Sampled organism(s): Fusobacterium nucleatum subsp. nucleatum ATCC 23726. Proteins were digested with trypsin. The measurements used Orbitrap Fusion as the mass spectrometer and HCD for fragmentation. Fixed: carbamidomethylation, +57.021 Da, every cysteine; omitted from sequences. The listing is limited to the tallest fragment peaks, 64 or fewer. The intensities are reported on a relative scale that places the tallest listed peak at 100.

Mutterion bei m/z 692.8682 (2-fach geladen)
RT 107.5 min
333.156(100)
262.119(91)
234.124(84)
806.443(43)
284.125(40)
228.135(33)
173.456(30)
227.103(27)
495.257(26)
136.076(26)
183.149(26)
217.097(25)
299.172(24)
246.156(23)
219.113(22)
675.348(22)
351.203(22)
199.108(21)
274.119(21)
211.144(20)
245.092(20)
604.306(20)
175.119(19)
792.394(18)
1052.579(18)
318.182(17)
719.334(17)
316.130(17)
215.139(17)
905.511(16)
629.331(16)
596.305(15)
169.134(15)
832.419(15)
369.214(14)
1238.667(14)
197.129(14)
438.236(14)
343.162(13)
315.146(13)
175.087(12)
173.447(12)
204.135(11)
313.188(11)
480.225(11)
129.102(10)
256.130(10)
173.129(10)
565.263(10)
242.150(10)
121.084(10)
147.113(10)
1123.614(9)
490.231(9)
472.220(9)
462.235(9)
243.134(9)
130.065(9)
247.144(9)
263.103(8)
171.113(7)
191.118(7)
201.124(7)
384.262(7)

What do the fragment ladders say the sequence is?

The neutral mass calculated from the precursor m/z 692.8682 and charge 2+ is 1383.722 Da.

y ions in order from the C-terminus, measured from water plus a proton (19.018):
y1 147.113: +128.095 = K
y2 204.135: +57.022 = G
y3 351.203: +147.068 = F
y4 438.236: +87.033 = S
y5 495.257: +57.021 = G
y6 596.305: +101.048 = T
y8 806.443: +210.138 = a gap that could be L/I + P
y9 905.511: +99.068 = V
y10 1052.579: +147.068 = F
y11 1123.614: +71.035 = A
From the final y ion to the whole peptide (MH+): 261.12 = a gap that could be F + N

b series, read from the N-terminus, beginning at a proton (1.007):
b2 262.119: +261.112 = a gap that could be F + N
b3 333.156: +71.037 = A
b4 480.225: +147.069 = F

These singly charged ions give only part of the sequence: <261.112>AFV<210.138>TGSFGK.

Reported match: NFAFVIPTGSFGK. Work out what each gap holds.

Gap 261.112 -> NF (261.111)
Gap 210.138 -> IP (210.137)
Its calculated mass is 1383.719 Da, and the precursor gives 1383.722.

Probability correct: 99%
Assignments: [(129.102, "y1-H2O"), (147.113, "y1"), (171.113, "internal PT-CO"), (183.149, "internal IP-CO"), (191.118, "internal FA-CO"), (199.108, "internal PT"), (204.135, "y2"), (211.144, "internal IP"), (219.113, "internal FA"), (234.124, "a2"), (245.092, "b2-NH3"), (247.144, "internal FV"), (256.130, "internal PTG"), (262.119, "b2"), (315.146, "b3-H2O"), (316.130, "b3-NH3"), (318.182, "internal AFV"), (333.156, "b3"), (343.162, "internal PTGS"), (351.203, "y3"), (369.214, "internal IPTG"), (438.236, "y4"), (480.225, "b4"), (490.231, "internal PTGSF"), (495.257, "y5"), (596.305, "y6"), (675.348, "b6-NH3"), (806.443, "y8"), (905.511, "y9"), (1052.579, "y10"), (1123.614, "y11")]